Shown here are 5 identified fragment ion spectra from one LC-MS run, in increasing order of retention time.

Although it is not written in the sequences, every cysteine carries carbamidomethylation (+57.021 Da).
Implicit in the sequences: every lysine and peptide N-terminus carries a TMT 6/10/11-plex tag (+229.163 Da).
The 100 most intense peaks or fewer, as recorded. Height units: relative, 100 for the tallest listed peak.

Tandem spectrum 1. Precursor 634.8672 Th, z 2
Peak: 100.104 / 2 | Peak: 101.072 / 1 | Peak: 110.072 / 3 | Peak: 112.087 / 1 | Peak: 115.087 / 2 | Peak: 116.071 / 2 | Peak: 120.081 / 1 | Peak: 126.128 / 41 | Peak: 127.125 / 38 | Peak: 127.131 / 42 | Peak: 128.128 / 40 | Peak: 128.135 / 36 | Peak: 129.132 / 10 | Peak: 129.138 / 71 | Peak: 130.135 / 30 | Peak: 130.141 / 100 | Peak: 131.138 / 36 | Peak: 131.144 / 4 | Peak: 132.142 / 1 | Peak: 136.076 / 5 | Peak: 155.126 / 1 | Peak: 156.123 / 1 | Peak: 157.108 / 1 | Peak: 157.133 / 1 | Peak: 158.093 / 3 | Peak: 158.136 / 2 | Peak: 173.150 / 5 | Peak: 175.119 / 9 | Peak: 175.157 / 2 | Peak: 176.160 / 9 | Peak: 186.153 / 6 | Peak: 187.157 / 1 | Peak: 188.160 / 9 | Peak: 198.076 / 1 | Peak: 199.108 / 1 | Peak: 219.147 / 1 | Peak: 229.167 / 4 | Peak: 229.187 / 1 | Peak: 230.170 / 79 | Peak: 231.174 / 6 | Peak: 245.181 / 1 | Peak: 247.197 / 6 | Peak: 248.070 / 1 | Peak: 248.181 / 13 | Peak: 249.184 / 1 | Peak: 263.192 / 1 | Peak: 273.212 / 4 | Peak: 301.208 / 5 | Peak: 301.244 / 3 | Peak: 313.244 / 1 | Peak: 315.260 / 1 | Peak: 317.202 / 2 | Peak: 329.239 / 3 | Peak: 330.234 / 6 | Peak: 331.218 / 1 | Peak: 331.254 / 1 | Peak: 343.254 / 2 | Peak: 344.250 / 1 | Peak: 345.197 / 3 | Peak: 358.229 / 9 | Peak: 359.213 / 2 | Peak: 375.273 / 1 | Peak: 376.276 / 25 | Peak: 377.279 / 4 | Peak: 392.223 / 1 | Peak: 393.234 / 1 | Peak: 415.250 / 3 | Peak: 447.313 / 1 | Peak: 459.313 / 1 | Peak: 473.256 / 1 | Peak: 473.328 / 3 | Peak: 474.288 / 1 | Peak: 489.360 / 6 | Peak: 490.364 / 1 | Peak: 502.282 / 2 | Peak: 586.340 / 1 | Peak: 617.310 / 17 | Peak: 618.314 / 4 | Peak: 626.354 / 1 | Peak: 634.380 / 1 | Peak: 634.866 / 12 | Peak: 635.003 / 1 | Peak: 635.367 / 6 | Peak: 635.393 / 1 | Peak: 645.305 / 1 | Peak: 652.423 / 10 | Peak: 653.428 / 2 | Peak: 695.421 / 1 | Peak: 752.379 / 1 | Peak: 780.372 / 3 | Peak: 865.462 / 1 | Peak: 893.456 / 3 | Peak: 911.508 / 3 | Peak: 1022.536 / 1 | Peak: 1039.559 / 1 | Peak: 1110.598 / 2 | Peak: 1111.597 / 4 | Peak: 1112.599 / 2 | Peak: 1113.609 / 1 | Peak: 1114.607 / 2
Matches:
1. QGSDYLK (confidence 98%)
Molecular formula: C51[13C]8H95N11[15N]2O17 | Calculated monoisotopic mass: 1267.7178 Da | Precursor mass error: +1.6 ppm | Intensity explained: 81% | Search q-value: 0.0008
Peaks accounted for:
101.072,immonium Q
126.128,reporter
127.125,reporter
127.131,reporter
128.128,reporter
128.135,reporter
129.132,reporter
129.138,reporter
130.135,reporter
130.141,reporter
131.138,reporter
131.144,reporter
132.142,reporter 13C
136.076,immonium Y
230.170,tag ion
231.174,tag ion 13C
330.234,a1
358.229,b1
376.276,y1
377.279,y1 13C
415.250,b2
474.288,a3
489.360,y2
490.364,y2 13C
502.282,b3
617.310,b4
618.314,b4 13C
626.354,p-NH3^2
634.866,p^2
635.367,p^2 13C
652.423,y3
653.428,y3 13C
752.379,a5
780.372,b5
865.462,a6
893.456,b6
911.508,y6

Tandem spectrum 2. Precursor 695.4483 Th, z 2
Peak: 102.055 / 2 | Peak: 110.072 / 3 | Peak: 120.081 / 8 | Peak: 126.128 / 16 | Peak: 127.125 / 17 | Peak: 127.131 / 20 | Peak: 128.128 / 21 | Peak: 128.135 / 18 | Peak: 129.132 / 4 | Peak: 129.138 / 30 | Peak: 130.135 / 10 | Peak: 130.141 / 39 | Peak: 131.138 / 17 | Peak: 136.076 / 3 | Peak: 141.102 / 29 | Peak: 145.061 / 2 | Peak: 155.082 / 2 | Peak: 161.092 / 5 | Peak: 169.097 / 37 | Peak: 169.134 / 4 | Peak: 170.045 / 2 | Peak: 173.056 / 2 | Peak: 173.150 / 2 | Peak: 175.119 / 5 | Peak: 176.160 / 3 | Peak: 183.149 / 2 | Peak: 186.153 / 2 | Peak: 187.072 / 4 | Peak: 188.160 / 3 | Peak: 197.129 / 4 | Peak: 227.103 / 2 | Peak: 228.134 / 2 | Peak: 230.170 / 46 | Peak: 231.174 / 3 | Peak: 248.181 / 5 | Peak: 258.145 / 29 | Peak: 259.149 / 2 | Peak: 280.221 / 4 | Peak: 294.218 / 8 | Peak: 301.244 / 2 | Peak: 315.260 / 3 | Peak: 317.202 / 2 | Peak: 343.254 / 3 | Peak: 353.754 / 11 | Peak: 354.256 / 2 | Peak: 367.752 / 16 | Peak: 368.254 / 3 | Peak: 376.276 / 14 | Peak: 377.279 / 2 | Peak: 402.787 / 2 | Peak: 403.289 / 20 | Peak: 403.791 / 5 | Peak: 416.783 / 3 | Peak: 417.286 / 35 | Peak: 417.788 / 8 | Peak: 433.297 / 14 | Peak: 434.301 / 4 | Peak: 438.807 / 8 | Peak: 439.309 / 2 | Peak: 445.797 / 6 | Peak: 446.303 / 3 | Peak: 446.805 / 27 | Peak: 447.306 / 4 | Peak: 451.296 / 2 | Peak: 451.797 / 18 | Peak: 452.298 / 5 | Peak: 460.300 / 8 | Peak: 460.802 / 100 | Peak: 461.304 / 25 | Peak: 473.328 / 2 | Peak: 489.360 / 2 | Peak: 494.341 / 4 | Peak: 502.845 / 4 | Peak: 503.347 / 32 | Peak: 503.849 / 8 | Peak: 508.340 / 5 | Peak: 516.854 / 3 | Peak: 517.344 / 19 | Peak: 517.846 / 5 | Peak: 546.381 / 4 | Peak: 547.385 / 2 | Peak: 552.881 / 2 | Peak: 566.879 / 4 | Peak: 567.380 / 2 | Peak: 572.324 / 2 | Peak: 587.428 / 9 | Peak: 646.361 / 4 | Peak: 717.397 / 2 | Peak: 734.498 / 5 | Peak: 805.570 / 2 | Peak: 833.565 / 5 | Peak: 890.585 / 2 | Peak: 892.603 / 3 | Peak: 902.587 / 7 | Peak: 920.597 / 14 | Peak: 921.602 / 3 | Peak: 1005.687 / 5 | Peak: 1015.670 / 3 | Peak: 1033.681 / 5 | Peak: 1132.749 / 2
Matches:
1. KFVSIVPAA (confidence 99%)
Molecular formula: C61[13C]8H114N12[15N]2O15 | Calculated monoisotopic mass: 1388.8797 Da | Precursor mass error: +1.7 ppm | Intensity explained: 56% | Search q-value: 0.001
Peaks accounted for:
120.081,immonium F
126.128,reporter
127.125,reporter
127.131,reporter
128.128,reporter
128.135,reporter
129.132,reporter
129.138,reporter
130.135,reporter
130.141,reporter
131.138,reporter
161.092,y2
230.170,tag ion
231.174,tag ion 13C
258.145,y3
259.149,y3 13C
451.797,b4-H2O^2
452.298,b4-H2O^2 13C
460.802,b4^2
461.304,b4^2 13C
508.340,b5-H2O^2
517.344,b5^2
517.846,b5^2 13C
566.879,b6^2
567.380,b6^2 13C
587.428,b1
734.498,b2
805.570,a3
833.565,b3
892.603,a4
902.587,b4-H2O
920.597,b4
921.602,b4 13C
1005.687,a5
1015.670,b5-H2O
1033.681,b5
1132.749,b6

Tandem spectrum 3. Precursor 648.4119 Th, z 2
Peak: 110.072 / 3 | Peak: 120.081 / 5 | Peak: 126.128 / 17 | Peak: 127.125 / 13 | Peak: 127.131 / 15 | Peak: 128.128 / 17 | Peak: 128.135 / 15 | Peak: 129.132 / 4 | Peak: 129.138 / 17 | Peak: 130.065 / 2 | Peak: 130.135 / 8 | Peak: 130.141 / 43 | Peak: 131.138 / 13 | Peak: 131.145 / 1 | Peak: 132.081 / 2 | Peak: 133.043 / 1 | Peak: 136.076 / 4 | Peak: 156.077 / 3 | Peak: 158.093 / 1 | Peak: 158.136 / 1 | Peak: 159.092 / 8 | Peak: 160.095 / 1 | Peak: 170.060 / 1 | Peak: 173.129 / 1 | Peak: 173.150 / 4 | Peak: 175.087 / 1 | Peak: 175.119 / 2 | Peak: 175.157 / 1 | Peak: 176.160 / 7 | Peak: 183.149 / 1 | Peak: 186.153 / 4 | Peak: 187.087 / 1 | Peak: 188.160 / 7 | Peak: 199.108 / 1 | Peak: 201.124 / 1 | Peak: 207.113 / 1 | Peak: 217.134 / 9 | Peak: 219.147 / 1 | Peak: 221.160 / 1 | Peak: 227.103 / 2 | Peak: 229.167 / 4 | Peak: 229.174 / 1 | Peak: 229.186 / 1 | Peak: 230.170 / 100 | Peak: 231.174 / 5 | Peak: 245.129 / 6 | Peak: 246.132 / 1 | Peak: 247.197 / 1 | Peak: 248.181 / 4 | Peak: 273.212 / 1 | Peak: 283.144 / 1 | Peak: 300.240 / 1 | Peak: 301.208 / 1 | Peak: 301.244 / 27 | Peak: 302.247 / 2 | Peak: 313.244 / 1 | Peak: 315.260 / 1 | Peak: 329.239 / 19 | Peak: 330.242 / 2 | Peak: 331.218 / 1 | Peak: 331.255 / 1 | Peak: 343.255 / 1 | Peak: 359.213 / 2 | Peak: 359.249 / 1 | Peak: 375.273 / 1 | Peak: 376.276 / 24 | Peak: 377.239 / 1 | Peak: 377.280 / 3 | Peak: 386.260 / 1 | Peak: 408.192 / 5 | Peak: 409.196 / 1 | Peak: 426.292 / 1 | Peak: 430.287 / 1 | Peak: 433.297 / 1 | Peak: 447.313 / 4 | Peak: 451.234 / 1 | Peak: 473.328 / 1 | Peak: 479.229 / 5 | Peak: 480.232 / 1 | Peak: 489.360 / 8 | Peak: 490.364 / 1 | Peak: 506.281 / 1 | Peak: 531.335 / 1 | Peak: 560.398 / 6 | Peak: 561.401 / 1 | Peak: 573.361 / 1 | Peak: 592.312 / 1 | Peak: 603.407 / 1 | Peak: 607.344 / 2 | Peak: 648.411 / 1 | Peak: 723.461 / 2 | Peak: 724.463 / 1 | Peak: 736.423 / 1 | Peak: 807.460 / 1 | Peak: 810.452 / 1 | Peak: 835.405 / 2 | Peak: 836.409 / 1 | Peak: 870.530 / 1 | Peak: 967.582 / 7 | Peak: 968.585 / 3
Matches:
1. VPFYAIK (confidence 99%)
Molecular formula: C59[13C]8H104N10[15N]2O13 | Calculated monoisotopic mass: 1294.8055 Da | Precursor mass error: +2.9 ppm | Intensity explained: 78% | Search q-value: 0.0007
Peaks accounted for:
120.081,immonium F
126.128,reporter
127.125,reporter
127.131,reporter
128.128,reporter
128.135,reporter
129.132,reporter
129.138,reporter
130.135,reporter
130.141,reporter
131.138,reporter
131.145,reporter
136.076,immonium Y
230.170,tag ion
231.174,tag ion 13C
301.244,a1
302.247,a1 13C
329.239,b1
330.242,b1 13C
359.249,y1-NH3
376.276,y1
377.280,y1 13C
408.192,PFY internal
409.196,PFY internal 13C
426.292,b2
479.229,PFYA internal
480.232,PFYA internal 13C
489.360,y2
490.364,y2 13C
560.398,y3
561.401,y3 13C
573.361,b3
592.312,PFYAI internal
648.411,p^2
723.461,y4
724.463,y4 13C
736.423,b4
807.460,b5
870.530,y5
967.582,y6
968.585,y6 13C

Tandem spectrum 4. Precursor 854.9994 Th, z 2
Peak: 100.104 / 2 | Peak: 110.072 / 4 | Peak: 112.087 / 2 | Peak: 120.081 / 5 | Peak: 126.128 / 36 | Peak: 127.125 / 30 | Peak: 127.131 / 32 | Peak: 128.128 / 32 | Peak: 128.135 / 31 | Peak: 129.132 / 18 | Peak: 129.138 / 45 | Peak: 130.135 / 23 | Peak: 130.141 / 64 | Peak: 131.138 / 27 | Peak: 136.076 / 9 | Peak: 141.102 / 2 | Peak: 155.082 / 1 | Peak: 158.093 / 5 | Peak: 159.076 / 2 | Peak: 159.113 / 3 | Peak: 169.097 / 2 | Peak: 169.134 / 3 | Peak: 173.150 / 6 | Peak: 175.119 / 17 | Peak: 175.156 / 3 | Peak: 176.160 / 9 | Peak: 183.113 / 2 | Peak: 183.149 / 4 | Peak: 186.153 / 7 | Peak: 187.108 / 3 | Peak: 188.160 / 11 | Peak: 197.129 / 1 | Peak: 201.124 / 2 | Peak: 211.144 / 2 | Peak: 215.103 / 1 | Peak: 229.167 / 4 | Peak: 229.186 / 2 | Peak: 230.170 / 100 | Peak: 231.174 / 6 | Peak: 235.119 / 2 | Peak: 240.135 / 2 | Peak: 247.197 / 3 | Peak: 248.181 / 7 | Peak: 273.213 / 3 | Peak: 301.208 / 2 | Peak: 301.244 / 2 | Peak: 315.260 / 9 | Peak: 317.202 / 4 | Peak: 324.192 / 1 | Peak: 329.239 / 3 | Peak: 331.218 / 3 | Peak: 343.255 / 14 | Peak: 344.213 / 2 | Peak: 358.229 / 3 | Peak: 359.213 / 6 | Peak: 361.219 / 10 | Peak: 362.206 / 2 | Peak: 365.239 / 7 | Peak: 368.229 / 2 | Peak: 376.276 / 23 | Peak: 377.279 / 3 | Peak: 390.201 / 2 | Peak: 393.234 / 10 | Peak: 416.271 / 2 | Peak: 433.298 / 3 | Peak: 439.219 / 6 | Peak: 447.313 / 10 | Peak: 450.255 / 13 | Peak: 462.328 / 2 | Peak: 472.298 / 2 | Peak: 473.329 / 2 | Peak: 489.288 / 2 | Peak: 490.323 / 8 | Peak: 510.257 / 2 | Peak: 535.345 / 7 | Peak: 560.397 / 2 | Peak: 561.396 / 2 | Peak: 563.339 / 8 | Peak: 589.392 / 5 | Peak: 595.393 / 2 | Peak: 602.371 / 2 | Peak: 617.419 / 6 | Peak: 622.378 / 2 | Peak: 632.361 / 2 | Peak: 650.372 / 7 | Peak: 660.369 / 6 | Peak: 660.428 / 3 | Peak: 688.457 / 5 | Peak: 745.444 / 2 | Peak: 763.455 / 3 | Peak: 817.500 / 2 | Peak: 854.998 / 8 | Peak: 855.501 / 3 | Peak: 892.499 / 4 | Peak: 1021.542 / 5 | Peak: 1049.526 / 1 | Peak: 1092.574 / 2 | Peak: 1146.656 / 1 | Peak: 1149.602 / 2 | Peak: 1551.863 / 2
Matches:
1. YGLSLEEAGLAK (confidence 99%)
Molecular formula: C72[13C]8H131N15[15N]2O23 | Calculated monoisotopic mass: 1707.9813 Da | Precursor mass error: +1.7 ppm | Intensity explained: 71% | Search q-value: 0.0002
Peaks accounted for:
126.128,reporter
127.125,reporter
127.131,reporter
128.128,reporter
128.135,reporter
129.132,reporter
129.138,reporter
130.135,reporter
130.141,reporter
131.138,reporter
136.076,immonium Y
230.170,tag ion
231.174,tag ion 13C
365.239,a1
376.276,y1
377.279,y1 13C
393.234,b1
447.313,y2
450.255,b2
535.345,a3
560.397,y3
563.339,b3
617.419,y4
622.378,a4
632.361,b4-H2O
650.372,b4
688.457,y5
745.444,b5-H2O
763.455,b5
817.500,y6
854.998,p^2
855.501,p^2 13C
892.499,b6
1021.542,b7
1092.574,b8
1146.656,y9
1149.602,b9

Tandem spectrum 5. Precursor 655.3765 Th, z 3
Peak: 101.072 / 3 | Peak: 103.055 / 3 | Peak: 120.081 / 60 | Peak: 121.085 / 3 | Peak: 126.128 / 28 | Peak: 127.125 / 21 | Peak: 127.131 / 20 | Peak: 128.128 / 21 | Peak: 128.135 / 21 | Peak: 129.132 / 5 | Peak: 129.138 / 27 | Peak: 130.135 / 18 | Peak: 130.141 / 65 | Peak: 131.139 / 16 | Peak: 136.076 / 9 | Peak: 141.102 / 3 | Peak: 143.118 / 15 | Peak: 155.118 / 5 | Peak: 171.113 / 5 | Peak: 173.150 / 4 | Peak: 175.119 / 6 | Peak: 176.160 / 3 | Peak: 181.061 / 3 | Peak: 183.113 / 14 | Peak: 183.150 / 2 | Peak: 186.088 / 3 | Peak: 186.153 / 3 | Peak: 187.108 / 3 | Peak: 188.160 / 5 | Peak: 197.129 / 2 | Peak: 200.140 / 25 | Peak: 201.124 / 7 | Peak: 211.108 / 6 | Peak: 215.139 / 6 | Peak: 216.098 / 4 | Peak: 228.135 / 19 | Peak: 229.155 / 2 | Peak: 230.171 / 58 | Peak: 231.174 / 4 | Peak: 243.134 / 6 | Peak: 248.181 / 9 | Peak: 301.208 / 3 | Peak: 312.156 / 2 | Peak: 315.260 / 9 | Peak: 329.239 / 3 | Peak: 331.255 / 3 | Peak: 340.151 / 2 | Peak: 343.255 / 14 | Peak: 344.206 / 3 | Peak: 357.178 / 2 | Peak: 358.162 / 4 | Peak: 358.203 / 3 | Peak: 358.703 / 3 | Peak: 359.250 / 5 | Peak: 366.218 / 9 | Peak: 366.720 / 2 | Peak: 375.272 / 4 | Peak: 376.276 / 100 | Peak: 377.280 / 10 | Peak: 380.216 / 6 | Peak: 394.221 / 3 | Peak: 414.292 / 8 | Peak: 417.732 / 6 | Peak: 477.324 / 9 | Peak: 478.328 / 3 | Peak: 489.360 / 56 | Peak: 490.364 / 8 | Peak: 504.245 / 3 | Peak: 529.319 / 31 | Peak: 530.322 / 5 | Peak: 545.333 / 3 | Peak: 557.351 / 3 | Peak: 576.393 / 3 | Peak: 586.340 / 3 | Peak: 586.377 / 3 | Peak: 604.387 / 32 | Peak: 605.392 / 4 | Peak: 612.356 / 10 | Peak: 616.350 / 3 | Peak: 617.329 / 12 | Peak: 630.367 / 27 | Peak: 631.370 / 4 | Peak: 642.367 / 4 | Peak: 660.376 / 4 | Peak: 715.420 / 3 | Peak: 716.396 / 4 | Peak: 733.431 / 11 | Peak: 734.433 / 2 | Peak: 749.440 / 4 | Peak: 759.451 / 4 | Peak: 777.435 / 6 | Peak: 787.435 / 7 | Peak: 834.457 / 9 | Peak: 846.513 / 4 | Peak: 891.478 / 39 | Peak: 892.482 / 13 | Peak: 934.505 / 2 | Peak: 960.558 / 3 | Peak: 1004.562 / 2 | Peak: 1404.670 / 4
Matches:
1. IADTFGGINLEDIK (confidence 99%)
Molecular formula: C83[13C]8H148N18[15N]2O27 | Calculated monoisotopic mass: 1963.1032 Da | Precursor mass error: +2.3 ppm | Intensity explained: 80% | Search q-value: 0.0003
Peaks accounted for:
120.081,immonium F
121.085,immonium F 13C
126.128,reporter
127.125,reporter
127.131,reporter
128.128,reporter
128.135,reporter
129.132,reporter
129.138,reporter
130.135,reporter
130.141,reporter
131.139,reporter
143.118,GI-CO internal
171.113,GI internal
200.140,IN-CO internal
215.139,LE-CO internal
228.135,IN internal
230.171,tag ion
231.174,tag ion 13C
243.134,LE internal
315.260,a1
340.151,LED-H2O internal
343.255,b1
357.178,NLE internal
358.162,LED internal
358.703,y4-NH3^2
359.250,y1-NH3
376.276,y1
377.280,y1 13C
414.292,b2
489.360,y2
490.364,y2 13C
529.319,b3
530.322,b3 13C
586.377,y3-H2O
604.387,y3
605.392,y3 13C
612.356,b4-H2O
630.367,b4
631.370,b4 13C
715.420,y4-H2O
733.431,y4
734.433,y4 13C
749.440,a5
777.435,b5
834.457,b6
846.513,y5
891.478,b7
892.482,b7 13C
960.558,y6
1004.562,b8

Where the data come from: Proteins were subjected to digestion with trypsin. Instrument and fragmentation method: Q Exactive HF, HCD.